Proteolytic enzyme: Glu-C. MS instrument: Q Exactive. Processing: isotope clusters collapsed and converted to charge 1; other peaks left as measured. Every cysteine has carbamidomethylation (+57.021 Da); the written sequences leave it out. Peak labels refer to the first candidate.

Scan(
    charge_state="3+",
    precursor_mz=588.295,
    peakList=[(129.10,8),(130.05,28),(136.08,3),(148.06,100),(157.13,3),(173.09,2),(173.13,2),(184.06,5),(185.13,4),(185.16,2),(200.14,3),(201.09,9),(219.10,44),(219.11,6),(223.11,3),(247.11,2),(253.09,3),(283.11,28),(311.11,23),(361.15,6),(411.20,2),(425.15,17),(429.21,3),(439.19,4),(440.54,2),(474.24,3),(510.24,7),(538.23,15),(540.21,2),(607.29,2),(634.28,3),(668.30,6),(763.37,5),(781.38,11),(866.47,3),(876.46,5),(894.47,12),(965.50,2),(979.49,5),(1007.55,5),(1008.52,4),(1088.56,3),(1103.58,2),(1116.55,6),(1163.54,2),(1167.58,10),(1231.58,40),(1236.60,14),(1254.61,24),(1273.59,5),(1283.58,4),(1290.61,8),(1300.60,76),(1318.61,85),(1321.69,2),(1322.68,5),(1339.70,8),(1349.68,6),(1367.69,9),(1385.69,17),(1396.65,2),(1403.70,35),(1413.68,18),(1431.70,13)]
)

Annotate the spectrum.
130.05 is y1-H2O+ | 136.08 is imm Y | 148.06 is y1+ | 157.13 is internal-LA-CO | 185.13 is internal-LA | 200.14 is internal-KA | 201.09 is y2-H2O+ | 219.10 is y2+ | 247.11 is b2-CH4SO+ | 253.09 is internal-HD | 283.11 is a2+ | 311.11 is b2+ | 361.15 is b3-CH4SO+ | 425.15 is b3+ | 474.24 is b4-CH4SO+ | 510.24 is a4+ | 538.23 is b4+ | 607.29 is b10-H2O++ | 979.49 is b8+ | 1088.56 is a9+ | 1116.55 is b9+ | 1167.58 is b10-CH4SO+ | 1231.58 is b10+ | 1254.61 is b11-CH4SO+ | 1290.61 is a11+ | 1300.60 is b11-H2O+ | 1318.61 is b11+ | 1321.69 is y12-NH3+ | 1367.69 is b12-CH4SO+ | 1403.70 is a12+ | 1413.68 is b12-H2O+ | 1431.70 is b12+

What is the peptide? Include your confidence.
* M[Oxidation]YNILKAEHDSILAE [99%]

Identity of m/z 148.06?
m/z: 148.06 | Ion: y1+ | Description: the last residue (E), charge 1+